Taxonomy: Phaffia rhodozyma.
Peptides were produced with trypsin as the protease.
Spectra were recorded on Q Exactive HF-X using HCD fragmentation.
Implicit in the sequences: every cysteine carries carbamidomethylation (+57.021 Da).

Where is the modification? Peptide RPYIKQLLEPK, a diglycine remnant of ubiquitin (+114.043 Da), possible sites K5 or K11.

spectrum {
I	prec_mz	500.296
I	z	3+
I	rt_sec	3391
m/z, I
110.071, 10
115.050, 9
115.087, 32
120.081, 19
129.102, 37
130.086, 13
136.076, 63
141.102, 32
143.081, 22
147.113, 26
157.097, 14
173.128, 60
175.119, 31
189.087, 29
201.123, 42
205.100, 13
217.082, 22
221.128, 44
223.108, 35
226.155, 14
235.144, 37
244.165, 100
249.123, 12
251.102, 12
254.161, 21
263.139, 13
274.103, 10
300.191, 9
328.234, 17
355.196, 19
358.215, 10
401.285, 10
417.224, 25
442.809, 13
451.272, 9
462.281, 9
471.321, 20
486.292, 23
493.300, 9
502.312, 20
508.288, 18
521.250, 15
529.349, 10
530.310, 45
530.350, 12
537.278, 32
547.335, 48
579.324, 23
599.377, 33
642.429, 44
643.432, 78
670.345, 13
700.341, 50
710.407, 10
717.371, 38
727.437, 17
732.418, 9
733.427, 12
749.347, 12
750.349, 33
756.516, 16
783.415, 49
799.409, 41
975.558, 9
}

Localized to K5: RPYIK[+114.0429]QLLEPK. With the modification on K5 there is a fit to y1 at 147.113, y2 at 244.165 and y5 at 599.377; with it on K11 there is not.

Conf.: firm, 99%
Annotated peaks: [(147.113, "y1"), (244.165, "y2"), (486.292, "y4"), (599.377, "y5"), (300.191, "y5^2+"), (727.437, "y6"), (254.161, "b2"), (417.224, "b3"), (530.310, "b4"), (129.102, "y1-H2O"), (130.086, "y1-NH3"), (226.155, "y2-H2O"), (355.196, "y3-H2O"), (710.407, "y6-NH3"), (502.312, "a4"), (136.076, "imm Y")]